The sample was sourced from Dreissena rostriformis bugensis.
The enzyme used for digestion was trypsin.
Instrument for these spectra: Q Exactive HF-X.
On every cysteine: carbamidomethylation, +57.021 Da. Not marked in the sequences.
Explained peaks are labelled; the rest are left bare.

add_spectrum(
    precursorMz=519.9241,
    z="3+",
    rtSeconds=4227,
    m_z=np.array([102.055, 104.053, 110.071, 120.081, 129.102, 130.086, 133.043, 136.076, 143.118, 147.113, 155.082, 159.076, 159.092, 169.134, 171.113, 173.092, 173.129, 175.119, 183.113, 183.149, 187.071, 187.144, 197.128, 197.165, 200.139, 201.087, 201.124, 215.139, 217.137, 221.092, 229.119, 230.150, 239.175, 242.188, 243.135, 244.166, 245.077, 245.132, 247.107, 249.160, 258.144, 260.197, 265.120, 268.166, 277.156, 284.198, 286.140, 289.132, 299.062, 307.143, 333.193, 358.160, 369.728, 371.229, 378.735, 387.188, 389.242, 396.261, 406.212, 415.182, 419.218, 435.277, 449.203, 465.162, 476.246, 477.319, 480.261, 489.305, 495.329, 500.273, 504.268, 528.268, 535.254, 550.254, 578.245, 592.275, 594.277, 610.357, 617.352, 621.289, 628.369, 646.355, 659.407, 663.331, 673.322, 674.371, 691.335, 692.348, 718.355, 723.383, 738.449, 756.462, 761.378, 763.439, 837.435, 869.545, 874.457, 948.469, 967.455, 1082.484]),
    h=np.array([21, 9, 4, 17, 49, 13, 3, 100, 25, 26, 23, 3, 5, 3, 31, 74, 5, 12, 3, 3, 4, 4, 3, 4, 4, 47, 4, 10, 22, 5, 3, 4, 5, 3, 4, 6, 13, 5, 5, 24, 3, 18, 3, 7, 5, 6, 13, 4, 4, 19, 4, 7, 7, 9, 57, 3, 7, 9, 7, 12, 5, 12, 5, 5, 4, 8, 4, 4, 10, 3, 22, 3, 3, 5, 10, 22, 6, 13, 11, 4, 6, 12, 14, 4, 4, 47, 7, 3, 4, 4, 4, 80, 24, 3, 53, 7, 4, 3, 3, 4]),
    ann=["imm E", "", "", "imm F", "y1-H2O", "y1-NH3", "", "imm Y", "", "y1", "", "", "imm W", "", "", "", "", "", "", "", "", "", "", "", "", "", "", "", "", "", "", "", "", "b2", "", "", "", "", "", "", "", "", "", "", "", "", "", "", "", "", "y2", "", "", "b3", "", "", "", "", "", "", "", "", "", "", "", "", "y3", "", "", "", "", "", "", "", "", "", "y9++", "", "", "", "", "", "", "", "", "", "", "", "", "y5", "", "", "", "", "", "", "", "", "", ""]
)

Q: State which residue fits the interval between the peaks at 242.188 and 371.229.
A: The gap is 129.041, which matches glutamate (E), residue mass 129.043.

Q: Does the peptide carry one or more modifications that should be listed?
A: No modification to report.

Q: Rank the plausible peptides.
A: KIEGEDYDKFWK (confident)

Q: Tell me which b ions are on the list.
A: b2 and b3.

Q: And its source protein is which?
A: Histidine kinase/HSP90-like ATPase domain-containing protein (DPMN_005153, A0A9D4MS56, Dreissena polymorpha), residues 475 to 486.

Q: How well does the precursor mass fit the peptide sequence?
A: Theoretical m/z = 519.9243, thus error = -0.4 ppm.

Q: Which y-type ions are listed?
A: y1, y2, y3, y5 and y9.